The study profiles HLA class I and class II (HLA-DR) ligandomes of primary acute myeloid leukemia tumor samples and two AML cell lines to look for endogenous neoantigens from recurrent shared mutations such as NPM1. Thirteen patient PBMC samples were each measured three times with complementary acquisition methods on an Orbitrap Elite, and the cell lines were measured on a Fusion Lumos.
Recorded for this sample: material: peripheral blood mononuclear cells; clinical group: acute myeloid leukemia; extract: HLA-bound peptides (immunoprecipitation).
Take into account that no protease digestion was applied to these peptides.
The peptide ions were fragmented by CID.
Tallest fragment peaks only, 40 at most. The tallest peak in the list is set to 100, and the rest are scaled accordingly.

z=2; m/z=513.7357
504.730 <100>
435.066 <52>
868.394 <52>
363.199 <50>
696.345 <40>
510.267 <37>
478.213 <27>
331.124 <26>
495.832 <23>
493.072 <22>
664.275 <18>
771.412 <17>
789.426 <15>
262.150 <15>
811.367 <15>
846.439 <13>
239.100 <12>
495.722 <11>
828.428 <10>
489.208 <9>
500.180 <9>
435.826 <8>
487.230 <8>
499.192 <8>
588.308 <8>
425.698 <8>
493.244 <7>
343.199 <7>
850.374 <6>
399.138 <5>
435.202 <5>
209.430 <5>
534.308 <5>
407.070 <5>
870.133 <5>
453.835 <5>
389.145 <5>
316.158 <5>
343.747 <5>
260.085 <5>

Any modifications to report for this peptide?
No modifications to list.

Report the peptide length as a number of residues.
The peptide has 9 residues.

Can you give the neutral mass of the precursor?
Mass (neutral) 1025.457 Da, computed as (m/z − 1.00728) × 2.

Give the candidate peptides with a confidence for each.
1) ASGDWFTSR - 99%

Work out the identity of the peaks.
504.73 is prec-H2O++, 868.39 is y7, 363.20 is y3, 696.35 is y5, 510.27 is y4, 478.21 is y8++, 331.12 is b4, 664.28 is b6, 262.15 is y2, 811.37 is y6, 499.19 is b5-H2O, 425.70 is y7-H2O++, 493.24 is y4-NH3, 850.37 is y7-H2O, 435.20 is int WFT, 260.09 is int SGD

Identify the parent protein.
Serine/threonine-protein phosphatase 2A 65 kDa regulatory subunit A beta isoform (PPP2R1B, P30154), residues 148 to 156.

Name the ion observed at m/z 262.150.
The ion y2 gives the peak at m/z 262.150; it corresponds to the last 2 residues (SR), charge 1+.

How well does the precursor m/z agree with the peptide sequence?
That is an error of +0.2 ppm, since the calculated m/z is 513.7356.